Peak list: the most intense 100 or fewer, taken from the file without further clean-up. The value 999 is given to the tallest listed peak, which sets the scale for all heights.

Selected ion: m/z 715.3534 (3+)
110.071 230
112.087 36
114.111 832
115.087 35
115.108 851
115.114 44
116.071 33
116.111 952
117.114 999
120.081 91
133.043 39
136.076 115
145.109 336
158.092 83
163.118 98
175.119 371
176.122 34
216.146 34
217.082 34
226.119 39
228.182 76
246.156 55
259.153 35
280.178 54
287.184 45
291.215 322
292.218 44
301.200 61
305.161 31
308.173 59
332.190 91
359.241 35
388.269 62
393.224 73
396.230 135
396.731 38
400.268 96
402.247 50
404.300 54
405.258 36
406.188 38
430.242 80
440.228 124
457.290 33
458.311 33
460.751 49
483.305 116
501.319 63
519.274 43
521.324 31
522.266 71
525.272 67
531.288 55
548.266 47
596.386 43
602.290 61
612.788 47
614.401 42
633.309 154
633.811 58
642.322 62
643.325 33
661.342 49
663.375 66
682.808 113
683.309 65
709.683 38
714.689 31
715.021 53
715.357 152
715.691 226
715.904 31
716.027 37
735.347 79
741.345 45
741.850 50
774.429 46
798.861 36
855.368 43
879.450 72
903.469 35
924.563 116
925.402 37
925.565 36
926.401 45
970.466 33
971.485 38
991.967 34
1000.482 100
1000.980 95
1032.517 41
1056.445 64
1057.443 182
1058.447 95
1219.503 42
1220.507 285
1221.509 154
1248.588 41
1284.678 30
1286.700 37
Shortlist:
#1 [iTRAQ4plex]-MK[iTRAQ4plex]DTDSEEEIREAFR (prob. 0.99)
PTMs: an iTRAQ 4-plex tag on the N-terminus and an iTRAQ 4-plex tag on K2
Formula: C84[13C]6H146N24[15N]2O32S
Theoretical neutral mass: 2143.0459 Da
Error: -3.5 ppm
Matched intensity: 60%
Bonds covered: 9 of 14
Precursor neutral mass: 2143.038 Da
Order not shown by the fragments: M1-K2, T4-D5, S6-E7, I10-R11, A13-F14
Ions assigned: 175.119 = y1, 393.224 = y3, 522.266 = y4, 396.230 = y6++, 460.751 = y7++, 525.272 = y8++, 633.309 = y10++, 741.345 = y12++, 798.861 = y13++, 663.375 = b3, 332.190 = b3++, 879.450 = b5, 440.228 = b5++, 548.266 = b7++, 612.788 = b8++, 158.092 = y1-NH3, 305.161 = y2-NH3, 661.342 = y5-NH3, 774.429 = y6-NH3, 903.469 = y7-NH3, 1032.517 = y8-NH3, 1248.588 = y10-NH3, 709.683 = p-NH3+++, 715.357 = p+++, 112.087 = Imm-R-NH3, 120.081 = Imm-F, 145.109 = tag ion, 114.111 = reporter ion, 115.108 = reporter ion, 115.114 = reporter ion, 116.111 = reporter ion, 117.114 = reporter ion, 176.122 = y1 isotope, 396.731 = y6++ isotope, 633.811 = y10++ isotope, 715.691 = p+++ isotope, 716.027 = p+++ 2nd isotope, 741.850 = y12++ isotope

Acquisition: Sample species: Mus musculus. Experimental condition: material: sperm; itraq mix: Cmtm4 knockout and wild type. The peptides result from digestion with trypsin. Instrument = Q Exactive.